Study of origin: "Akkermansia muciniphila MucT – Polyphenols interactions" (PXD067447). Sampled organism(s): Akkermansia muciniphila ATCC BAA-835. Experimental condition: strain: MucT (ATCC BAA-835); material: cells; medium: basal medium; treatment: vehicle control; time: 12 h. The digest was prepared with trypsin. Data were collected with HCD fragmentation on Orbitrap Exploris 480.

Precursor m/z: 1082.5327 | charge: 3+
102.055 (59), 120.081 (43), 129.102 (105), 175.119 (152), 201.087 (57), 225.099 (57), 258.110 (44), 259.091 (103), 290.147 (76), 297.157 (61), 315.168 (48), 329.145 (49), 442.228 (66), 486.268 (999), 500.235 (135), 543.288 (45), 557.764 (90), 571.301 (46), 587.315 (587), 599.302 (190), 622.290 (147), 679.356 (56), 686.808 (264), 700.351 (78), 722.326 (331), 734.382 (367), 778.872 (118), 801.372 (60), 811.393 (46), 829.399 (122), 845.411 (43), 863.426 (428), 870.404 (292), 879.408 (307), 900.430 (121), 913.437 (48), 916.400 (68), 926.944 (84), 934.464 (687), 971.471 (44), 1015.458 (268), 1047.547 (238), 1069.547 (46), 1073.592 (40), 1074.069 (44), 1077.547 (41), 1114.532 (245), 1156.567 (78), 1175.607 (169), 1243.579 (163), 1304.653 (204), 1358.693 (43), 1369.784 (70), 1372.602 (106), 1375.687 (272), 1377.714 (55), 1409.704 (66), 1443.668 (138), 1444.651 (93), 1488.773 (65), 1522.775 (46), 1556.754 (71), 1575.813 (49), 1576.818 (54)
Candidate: VPSSEVTEADVEEALNSLAEQIAEFTPVDR
Match probability: 0.65
Other contenders: PVSSEVTEADVEEALNSLAEQIAEFTPVDR (confidence 0.30)
Two adjacent residues could be the other way round.
Peak identities for the leading candidate: E immonium 102.06 | F immonium 120.08 | y1 175.12 | internal-EA 201.09 | internal-EQ 258.11 | internal-EE 259.09 | y2 290.15 | internal-LNS-H2O 297.16 | internal-LNS 315.17 | internal-AEQ 329.15 | internal-LAEQ 442.23 | y4 486.27 | b5 500.24 | y5 587.32 | b6 599.30 | b7 700.35 | y6 734.38 | b8-H2O 811.39 | b8 829.40 | y7 863.43 | b9 900.43 | y8 934.46 | b10 1015.46 | y9 1047.55 | b11 1114.53 | y10 1175.61 | b12 1243.58 | y11 1304.65 | b13 1372.60 | y12 1375.69 | y13 1488.77 | y14 1575.81 | y14 isotope 1576.82